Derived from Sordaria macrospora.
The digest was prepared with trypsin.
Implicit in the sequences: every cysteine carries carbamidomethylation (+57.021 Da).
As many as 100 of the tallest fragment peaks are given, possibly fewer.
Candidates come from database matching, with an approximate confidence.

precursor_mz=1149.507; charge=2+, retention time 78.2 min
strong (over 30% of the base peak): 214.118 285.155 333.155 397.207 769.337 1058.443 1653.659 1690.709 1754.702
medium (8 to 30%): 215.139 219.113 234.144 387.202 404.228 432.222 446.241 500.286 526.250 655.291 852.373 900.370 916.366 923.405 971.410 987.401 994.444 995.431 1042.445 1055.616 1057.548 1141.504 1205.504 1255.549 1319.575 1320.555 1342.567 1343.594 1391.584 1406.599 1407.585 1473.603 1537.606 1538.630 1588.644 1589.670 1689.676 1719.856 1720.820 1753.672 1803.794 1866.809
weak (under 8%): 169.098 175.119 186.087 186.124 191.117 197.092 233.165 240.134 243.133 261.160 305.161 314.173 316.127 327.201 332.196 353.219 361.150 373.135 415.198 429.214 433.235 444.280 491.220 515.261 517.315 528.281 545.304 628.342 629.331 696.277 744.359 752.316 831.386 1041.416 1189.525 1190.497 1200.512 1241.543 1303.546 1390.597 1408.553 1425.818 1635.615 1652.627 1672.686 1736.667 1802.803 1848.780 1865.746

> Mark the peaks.
b3	285.155
b2	214.118
y6	769.337
int. NAF	333.155
y3	397.207
a4	404.228
y8	971.410
y2	234.144
y4	526.250
int. NAFL	446.241
y9	1042.445
y16	1866.809
b4	432.222
y7	900.370
y15	1753.672
y5	655.291
y14-CH4SO	1588.644
y13	1537.606
b9	995.431
b5	545.304
y11	1303.546
y14-NH3	1635.615
y12	1390.597
y14	1652.627
y10	1189.525
int. AFL	332.196
a5	517.315
y15-NH3	1736.667
y16-H2O	1848.780
y6-NH3	752.316
b5-NH3	528.281
b6-NH3	629.331
b6-H2O	628.342
int. NEE	373.135
b2-NH3	197.092
b7-NH3	744.359
b4-NH3	415.198
a2	186.124

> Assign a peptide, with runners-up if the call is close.
VNAFLTDM(+15.99)SNFAAMNEEYSK
Probability correct: 95%

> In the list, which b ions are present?
b2, b3, b4, b5 and b9.

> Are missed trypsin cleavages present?
Zero missed sites.

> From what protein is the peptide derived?
Uncharacterized protein (SMACR_08484, A0A8S9A3U1), residues 113 to 132.